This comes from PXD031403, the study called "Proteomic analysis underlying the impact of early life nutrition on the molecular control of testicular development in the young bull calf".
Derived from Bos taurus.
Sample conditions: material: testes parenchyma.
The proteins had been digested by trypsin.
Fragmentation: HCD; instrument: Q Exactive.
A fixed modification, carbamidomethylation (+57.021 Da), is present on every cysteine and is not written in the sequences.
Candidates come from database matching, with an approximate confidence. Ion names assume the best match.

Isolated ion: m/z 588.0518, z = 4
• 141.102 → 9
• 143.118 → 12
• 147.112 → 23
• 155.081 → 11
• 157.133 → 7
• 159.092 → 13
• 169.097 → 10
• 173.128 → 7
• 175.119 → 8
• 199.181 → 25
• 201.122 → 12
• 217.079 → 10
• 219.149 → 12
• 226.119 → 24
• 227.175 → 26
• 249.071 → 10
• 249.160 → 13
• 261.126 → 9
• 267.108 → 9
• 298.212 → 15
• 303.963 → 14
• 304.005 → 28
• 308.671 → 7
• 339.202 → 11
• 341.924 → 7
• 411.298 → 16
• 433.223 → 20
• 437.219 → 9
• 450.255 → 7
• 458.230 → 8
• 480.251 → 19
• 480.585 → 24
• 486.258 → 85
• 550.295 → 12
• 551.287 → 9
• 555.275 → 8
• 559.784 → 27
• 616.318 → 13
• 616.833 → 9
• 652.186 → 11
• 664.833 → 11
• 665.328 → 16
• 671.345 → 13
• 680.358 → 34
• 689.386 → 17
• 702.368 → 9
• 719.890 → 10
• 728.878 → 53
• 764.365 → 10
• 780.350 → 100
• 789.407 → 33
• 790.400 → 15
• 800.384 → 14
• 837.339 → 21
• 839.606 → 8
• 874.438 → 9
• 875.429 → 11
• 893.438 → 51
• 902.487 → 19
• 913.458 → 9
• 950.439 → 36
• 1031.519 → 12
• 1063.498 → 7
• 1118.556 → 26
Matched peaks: {"147.11": "y1 +K", "789.41": "y6", "902.49": "y7 +L", "1031.52": "y8 +E", "1118.56": "y9 +S", "559.78": "y9(2+)", "201.12": "b2 +SI", "616.32": "b11(2+)", "719.89": "y12-H2O(2+)", "173.13": "a2"}
Suggested sequence: SIGEDVYEKPISELDRLEEK
Est. probability: 0.90
Mods: none
Formula: C102H165N25O38
Monoisotopic mass: 2348.1747 Da
Mass error: +1.4 ppm
Matched intensity: 16%
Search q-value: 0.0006
Taxon: Bos taurus
Residues whose order the peaks leave open: S1-I2, G3-I11, D15-E19